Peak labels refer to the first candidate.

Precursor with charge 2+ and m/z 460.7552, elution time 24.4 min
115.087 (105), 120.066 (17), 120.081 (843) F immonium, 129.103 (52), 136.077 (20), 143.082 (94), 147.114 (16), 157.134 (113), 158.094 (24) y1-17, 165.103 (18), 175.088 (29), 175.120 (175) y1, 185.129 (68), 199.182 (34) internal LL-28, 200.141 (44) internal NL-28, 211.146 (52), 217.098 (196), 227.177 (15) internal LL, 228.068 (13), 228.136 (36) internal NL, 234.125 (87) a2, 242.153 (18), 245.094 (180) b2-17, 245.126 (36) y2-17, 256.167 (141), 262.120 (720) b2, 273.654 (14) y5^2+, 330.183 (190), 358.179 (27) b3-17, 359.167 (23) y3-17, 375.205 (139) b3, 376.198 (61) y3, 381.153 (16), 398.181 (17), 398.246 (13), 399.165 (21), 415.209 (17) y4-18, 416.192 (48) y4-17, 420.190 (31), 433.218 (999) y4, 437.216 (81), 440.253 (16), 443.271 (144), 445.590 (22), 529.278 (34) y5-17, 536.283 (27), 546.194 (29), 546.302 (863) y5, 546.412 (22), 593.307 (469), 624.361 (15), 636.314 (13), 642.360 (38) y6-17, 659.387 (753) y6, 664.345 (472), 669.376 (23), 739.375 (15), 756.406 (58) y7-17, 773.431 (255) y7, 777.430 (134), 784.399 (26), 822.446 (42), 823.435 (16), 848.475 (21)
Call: FNLLGNSR (confident)
Modified residues: none | Elemental formula: C40H65N13O12 | Calculated mass: 919.4876 Da | Precursor error: +9.0 ppm | Explained intensity: 66% | Bond coverage: 6 of 7 | Precursor neutral mass: 919.496 Da

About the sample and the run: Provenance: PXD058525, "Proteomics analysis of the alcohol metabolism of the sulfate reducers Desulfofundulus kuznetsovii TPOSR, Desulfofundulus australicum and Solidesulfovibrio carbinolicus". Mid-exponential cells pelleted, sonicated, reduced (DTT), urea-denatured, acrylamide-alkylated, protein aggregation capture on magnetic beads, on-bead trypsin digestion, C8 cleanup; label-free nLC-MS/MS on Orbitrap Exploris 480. The sample: material: cells; genotype: wild type; treatment: electron donor: ethanol; dose: 20 mM; medium: sulfate basal medium with cobalt and vitamin B12; time: mid-exponential phase. Protease for the digest: trypsin. Peptides were fragmented with HCD and the spectra were recorded on Orbitrap Exploris 480.